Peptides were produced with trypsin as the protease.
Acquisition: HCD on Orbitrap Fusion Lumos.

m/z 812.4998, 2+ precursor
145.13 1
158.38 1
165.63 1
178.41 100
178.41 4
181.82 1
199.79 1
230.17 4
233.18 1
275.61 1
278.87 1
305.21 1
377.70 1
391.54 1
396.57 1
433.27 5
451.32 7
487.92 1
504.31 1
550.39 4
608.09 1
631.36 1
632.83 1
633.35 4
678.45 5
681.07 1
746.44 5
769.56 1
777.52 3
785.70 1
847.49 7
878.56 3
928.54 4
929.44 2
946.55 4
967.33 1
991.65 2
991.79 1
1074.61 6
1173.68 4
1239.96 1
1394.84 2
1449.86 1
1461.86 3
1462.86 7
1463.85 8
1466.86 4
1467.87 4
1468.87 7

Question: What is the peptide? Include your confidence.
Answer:
1. [+304.2071]-QAELTVQVK[+304.2071] [confident, 99%]

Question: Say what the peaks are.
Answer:
m/z 451.32: y1
m/z 550.39: y2
m/z 678.45: y3
m/z 777.52: y4
m/z 878.56: y5
m/z 991.65: y6
m/z 433.27: b1
m/z 504.31: b2
m/z 633.35: b3
m/z 746.44: b4
m/z 847.49: b5
m/z 946.55: b6
m/z 1074.61: b7
m/z 1173.68: b8
m/z 928.54: b6-H2O
m/z 305.21: cleaved tag

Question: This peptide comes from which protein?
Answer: Poliovirus receptor (PVR, P15151), residues 322 to 330.

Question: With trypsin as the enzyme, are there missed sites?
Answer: There are none.